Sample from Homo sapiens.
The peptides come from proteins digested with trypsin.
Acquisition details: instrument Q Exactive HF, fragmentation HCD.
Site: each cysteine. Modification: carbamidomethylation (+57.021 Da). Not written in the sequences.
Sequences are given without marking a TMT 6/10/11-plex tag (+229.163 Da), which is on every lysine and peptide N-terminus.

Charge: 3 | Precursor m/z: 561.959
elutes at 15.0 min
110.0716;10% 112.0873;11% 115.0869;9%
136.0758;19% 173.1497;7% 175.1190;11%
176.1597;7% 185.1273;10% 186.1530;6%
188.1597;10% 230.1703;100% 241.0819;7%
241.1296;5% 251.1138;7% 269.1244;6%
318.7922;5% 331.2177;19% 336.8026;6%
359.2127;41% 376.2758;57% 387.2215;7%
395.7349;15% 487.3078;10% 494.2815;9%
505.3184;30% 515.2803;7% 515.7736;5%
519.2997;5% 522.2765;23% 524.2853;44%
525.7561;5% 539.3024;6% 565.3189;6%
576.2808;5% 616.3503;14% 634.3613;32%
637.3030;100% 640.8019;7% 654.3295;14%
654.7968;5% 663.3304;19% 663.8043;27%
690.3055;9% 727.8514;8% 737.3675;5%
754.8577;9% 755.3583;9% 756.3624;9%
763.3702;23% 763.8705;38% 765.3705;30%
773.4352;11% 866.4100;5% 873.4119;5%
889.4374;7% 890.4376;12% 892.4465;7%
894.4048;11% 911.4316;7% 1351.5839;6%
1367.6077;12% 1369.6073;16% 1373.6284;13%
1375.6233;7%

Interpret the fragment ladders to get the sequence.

With a charge of 3+, the precursor at m/z 561.959 amounts to 1682.855 Da as a neutral molecule.

y ladder as read from the C-terminus, with water plus a proton (19.018) as the base:
y1 376.2758: +357.2580 = K(+229.16)
y2 505.3184: +129.0426 = E
y3 634.3613: +129.0429 = E
Remaining mass between the last y ion and MH+: 1049.50 = an unassigned stretch

b-ion series, N-terminus onward, starting at 1.007 (a proton):
b1 359.2127: +358.2054 = E with the terminal +229.16
b2 522.2765: +163.0638 = Y
b3 637.3030: +115.0265 = D
b5 894.4048: +257.1018 = maybe A + W, or C(+57.02) + P, or E + Q; order not shown

Joining the ladders at b 894.4048 and y 634.3613: 156.10 = R

These singly charged ions give only part of the sequence: EYD(257.1018 Da)REEK.

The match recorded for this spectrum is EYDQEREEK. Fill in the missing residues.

257.1018: QE, 257.101 by calculation
Total: 1682.852 Da calculated, 1682.855 Da from the precursor.

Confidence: 99%
Peaks accounted for: b3 = 637.3030; whole tag = 230.1703; y1 = 376.2758; y6++ = 524.2853; b1 = 359.2127; y3 = 634.3613; y2 = 505.3184; b2 = 522.2765; imm. Y = 136.0758; a1 = 331.2177; y8++ = 663.3304; y4++ = 395.7349; y3-H2O = 616.3503; y8-H2O++ = 654.3295; b5 = 894.4048; y4-NH3 = 773.4352; imm. R-NH3 = 112.0873; y2-H2O = 487.3078; a2 = 494.2815; y4-NH3++ = 387.2215; y6-H2O++ = 515.2803; y6-NH3++ = 515.7736; b8++ = 654.7968; a5 = 866.4100; b6++ = 525.7561